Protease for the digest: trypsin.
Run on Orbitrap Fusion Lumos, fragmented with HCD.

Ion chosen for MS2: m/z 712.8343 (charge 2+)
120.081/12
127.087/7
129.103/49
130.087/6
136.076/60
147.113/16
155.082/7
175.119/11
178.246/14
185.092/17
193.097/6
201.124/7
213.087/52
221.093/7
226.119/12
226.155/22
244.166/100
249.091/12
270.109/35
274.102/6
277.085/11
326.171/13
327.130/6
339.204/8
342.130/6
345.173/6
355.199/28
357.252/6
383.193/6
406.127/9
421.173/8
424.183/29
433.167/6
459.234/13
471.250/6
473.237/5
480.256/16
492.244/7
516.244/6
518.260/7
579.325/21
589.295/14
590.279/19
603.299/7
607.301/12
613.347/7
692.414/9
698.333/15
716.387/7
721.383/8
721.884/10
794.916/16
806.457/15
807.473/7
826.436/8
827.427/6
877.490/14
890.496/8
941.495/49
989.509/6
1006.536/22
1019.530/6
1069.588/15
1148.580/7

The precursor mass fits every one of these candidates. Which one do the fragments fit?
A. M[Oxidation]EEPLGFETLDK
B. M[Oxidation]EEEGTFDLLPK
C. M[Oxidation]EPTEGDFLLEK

B (M[Oxidation]EEEGTFDLLPK).

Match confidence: high, 99%
Ion assignments: 147.11 = y1+; 244.17 = y2+; 357.25 = y3+; 890.50 = y8+; 1019.53 = y9+; 1148.58 = y10+; 277.09 = b2+; 406.13 = b3+; 129.10 = y1-H2O+; 130.09 = y1-NH3+; 226.16 = y2-H2O+; 213.09 = b2-CH4SO+; 342.13 = b3-CH4SO+; 249.09 = a2+; 120.08 = imm. F